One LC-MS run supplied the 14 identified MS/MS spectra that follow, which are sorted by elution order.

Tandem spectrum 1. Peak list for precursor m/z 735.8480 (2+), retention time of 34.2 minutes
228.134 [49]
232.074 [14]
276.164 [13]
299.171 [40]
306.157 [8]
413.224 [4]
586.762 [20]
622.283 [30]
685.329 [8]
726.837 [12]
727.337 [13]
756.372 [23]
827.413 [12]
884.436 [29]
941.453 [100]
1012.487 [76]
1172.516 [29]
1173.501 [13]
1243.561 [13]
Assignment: LNAC[+57.0215]AGGAANSAHTR (prob. 99%)
Peak labels: 276.164 -> y2, 413.224 -> y3, 685.329 -> y6, 756.372 -> y7, 827.413 -> y8, 884.436 -> y9, 941.453 -> y10, 1012.487 -> y11, 1172.516 -> y12, 586.762 -> y12(2+), 1243.561 -> y13, 622.283 -> y13(2+), 228.134 -> b2, 299.171 -> b3, 726.837 -> parent-H2O(2+), 727.337 -> parent-NH3(2+), 232.074 -> AC[+57.0215] internal

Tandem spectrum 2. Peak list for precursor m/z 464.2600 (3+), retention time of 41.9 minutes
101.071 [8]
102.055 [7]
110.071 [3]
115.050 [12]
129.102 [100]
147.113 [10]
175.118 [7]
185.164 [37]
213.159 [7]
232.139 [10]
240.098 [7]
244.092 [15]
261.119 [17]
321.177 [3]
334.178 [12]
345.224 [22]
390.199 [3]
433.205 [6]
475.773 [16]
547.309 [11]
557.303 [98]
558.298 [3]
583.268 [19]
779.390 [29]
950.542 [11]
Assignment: KAGVKQPVFDSSK (prob. 90%)
Peak labels: 147.113 -> y1, 321.177 -> y3, 583.268 -> y5, 779.390 -> y7, 390.199 -> y7(2+), 129.102 -> y1-H2O, 101.071 -> immonium Q

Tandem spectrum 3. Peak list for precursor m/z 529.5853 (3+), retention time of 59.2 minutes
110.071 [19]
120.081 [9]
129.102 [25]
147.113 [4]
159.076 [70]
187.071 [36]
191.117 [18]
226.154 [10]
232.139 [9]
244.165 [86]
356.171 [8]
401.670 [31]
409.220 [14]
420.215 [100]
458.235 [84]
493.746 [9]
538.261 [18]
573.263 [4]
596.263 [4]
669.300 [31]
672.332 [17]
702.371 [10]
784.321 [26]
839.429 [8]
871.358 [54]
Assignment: KYEDHEIVDPEGR (prob. 90%)
Peak labels: 232.139 -> y2, 458.235 -> y4, 573.263 -> y5, 672.332 -> y6, 401.670 -> b6(2+), 784.321 -> b6-H2O, 669.300 -> b11-H2O(2+), 110.071 -> immonium H

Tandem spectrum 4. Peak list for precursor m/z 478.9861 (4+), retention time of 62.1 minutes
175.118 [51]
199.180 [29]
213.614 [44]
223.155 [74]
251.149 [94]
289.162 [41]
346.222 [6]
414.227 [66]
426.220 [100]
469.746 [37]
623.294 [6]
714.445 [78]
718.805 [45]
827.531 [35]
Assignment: HLLITGGHGDEDEIHNR (prob. 90%)
Peak labels: 175.118 -> y1, 289.162 -> y2, 426.220 -> y3, 213.614 -> y3(2+), 718.805 -> y13(2+), 251.149 -> b2, 623.294 -> b12(2+), 346.222 -> b3-H2O, 223.155 -> a2

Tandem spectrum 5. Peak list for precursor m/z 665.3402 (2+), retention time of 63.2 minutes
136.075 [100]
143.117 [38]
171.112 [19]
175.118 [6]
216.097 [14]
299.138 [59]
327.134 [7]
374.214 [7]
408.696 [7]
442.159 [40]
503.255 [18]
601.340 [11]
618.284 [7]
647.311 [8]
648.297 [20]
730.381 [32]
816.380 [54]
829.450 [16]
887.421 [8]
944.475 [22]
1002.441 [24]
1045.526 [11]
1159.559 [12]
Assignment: AVNTDVEQVQAR (prob. 99%)
Peak labels: 175.118 -> y1, 374.214 -> y3, 601.340 -> y5, 730.381 -> y6, 829.450 -> y7, 944.475 -> y8, 1045.526 -> y9, 1159.559 -> y10, 171.112 -> b2, 143.117 -> a2

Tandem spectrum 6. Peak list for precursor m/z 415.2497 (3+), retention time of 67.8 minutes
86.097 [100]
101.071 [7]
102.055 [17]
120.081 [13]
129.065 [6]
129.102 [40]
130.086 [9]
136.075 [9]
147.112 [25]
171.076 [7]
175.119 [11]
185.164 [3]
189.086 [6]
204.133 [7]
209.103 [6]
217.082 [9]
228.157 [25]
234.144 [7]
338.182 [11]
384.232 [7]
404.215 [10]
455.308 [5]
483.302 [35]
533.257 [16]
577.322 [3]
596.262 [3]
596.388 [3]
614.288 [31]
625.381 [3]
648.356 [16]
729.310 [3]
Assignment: VRQVLATEISK (prob. 99%)
Peak labels: 147.112 -> y1, 234.144 -> y2, 577.322 -> y5, 648.356 -> y6, 384.232 -> b3, 483.302 -> b4, 596.388 -> b5, 129.102 -> y1-H2O, 130.086 -> y1-NH3, 120.081 -> b2-NH3(2+), 455.308 -> a4, 86.097 -> immonium L/I, 101.071 -> immonium Q, 102.055 -> immonium E

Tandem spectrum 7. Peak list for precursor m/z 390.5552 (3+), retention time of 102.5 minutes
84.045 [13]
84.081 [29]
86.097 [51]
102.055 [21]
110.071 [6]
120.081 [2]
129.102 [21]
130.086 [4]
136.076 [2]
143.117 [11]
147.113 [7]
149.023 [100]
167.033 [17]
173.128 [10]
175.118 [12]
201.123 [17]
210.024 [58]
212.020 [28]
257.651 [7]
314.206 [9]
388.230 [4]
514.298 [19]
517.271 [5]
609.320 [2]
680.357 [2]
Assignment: TVIIPEENVR (prob. 99%)
Peak labels: 175.118 -> y1, 388.230 -> y3, 517.271 -> y4, 201.123 -> b2, 314.206 -> b3, 173.128 -> a2, 84.045 -> immonium E-H2O, 86.097 -> immonium L/I, 102.055 -> immonium E

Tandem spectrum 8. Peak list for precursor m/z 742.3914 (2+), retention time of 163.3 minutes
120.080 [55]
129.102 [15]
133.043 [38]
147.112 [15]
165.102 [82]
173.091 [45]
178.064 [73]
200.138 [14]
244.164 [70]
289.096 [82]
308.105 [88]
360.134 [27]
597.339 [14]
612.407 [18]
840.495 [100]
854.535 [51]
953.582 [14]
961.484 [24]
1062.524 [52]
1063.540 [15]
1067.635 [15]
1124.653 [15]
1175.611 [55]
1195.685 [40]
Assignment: C[+57.0215]QAGNIPVTWLPK (prob. 99%)
Peak labels: 147.112 -> y1, 244.164 -> y2, 840.495 -> y7, 953.582 -> y8, 1067.635 -> y9, 1124.653 -> y10, 1195.685 -> y11, 289.096 -> b2, 360.134 -> b3, 129.102 -> y1-H2O, 133.043 -> a1, 597.339 -> PVTWL internal

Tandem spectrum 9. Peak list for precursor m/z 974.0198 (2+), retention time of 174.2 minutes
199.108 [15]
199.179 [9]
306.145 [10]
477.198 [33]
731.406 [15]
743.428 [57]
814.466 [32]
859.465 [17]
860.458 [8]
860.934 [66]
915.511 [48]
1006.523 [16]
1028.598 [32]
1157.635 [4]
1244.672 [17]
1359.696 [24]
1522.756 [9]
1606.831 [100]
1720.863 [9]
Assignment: ILPTYDSELTAPVAESLK (prob. 99%)
Peak labels: 743.428 -> y7, 814.466 -> y8, 915.511 -> y9, 1028.598 -> y10, 1157.635 -> y11, 1244.672 -> y12, 1359.696 -> y13, 1522.756 -> y14, 1720.863 -> y16, 860.934 -> y16(2+), 199.179 -> a2, 199.108 -> PT internal, 477.198 -> PTYD internal

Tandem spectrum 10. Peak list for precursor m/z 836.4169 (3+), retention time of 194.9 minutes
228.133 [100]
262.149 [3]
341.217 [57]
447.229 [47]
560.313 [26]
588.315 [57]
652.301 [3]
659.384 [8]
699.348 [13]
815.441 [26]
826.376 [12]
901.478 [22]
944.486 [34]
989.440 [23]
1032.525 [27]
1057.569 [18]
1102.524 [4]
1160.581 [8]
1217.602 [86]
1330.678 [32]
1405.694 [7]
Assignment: QGGAHEVFYISGGFLEVQPNMVK (prob. 90%)
Peak labels: 588.315 -> y5, 815.441 -> y7, 944.486 -> y8, 1057.569 -> y9, 1405.694 -> y13, 826.376 -> b8, 989.440 -> b9, 1102.524 -> b10, 652.301 -> b13(2+), 699.348 -> y6-NH3
Another precursor seems to contribute: LNILGQMNQVIGQSR, 2+, precursor 835.95. Ions: 228.133 -> b2, 262.149 -> y2, 341.217 -> b3, 447.229 -> y4, 560.313 -> y5, 901.478 -> y8, 1032.525 -> y9, 1160.581 -> y10, 1217.602 -> y11, 1330.678 -> y12

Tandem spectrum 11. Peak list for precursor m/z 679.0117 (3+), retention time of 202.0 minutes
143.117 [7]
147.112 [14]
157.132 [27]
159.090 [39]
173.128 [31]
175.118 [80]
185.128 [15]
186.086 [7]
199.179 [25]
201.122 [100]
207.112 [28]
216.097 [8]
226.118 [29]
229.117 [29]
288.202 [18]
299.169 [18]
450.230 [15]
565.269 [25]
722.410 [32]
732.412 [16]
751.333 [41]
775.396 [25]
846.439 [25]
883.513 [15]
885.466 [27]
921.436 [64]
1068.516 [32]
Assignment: NAIATVGGPSVFGIADNFER (prob. 90%)
Peak labels: 175.118 -> y1, 226.118 -> y3(2+), 565.269 -> y4, 751.333 -> y6, 921.436 -> y8, 1068.516 -> y9, 186.086 -> b2, 299.169 -> b3

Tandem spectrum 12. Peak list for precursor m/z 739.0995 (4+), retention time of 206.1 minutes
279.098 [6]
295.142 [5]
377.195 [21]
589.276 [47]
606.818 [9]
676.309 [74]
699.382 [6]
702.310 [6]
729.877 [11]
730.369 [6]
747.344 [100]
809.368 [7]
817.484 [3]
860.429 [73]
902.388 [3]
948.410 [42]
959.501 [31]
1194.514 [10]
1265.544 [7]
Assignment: VGMDDLAAEMKGGDLNYDVVIASPDAMR (prob. 90%)
Peak labels: 377.195 -> y3, 589.276 -> y5, 295.142 -> y5(2+), 676.309 -> y6, 747.344 -> y7, 860.429 -> y8, 959.501 -> y9, 702.310 -> b7, 902.388 -> b9, 809.368 -> b16(2+), 948.410 -> b18(2+), 279.098 -> YD internal

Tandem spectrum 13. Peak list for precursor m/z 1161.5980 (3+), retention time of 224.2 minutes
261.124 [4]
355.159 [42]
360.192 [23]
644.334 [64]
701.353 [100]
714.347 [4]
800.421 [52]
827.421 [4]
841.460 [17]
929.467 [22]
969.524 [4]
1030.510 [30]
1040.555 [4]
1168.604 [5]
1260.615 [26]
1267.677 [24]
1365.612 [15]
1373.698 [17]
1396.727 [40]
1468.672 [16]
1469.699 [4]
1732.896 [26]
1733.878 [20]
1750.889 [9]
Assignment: VLAQLC[+57.0215]GVQAQVEPEQPYVLVMTEVGPSDVAR (prob. 90%)
Peak labels: 644.334 -> y6, 701.353 -> y7, 800.421 -> y8, 929.467 -> y9, 1030.510 -> y10, 1260.615 -> y12, 1373.698 -> y13, 1732.896 -> y16, 841.460 -> b8, 969.524 -> b9, 1040.555 -> b10, 1168.604 -> b11, 1267.677 -> b12, 1396.727 -> b13, 1750.889 -> b16, 1733.878 -> b16-NH3, 261.124 -> PY internal, 355.159 -> PEQ internal, 360.192 -> PYV internal, 714.347 -> PEQPYV internal

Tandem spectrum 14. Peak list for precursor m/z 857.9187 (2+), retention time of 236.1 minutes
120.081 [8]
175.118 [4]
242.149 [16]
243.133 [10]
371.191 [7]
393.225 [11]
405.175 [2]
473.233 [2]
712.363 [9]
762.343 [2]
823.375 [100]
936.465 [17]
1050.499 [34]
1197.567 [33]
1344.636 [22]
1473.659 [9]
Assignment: GAIEFFNLPMSDFAR (prob. 99%)
Peak labels: 175.118 -> y1, 393.225 -> y3, 823.375 -> y7, 936.465 -> y8, 1050.499 -> y9, 1197.567 -> y10, 1344.636 -> y11, 242.149 -> b3, 371.191 -> b4, 762.343 -> b7-NH3, 243.133 -> IE internal, 120.081 -> immonium F

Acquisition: Taxonomy: Pseudomonas putida KT2440. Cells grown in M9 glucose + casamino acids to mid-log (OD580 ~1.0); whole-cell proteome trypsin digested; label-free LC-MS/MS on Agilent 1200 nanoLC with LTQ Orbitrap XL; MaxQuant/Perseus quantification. Sample conditions: strain: PaW85 (KT2440 isogenic); material: whole cells; genotype: rluA deletion; medium: M9 glucose + casamino acids; time: mid-log phase. The protein sample was treated with trypsin for digestion. Analysis was carried out on LTQ Orbitrap XL.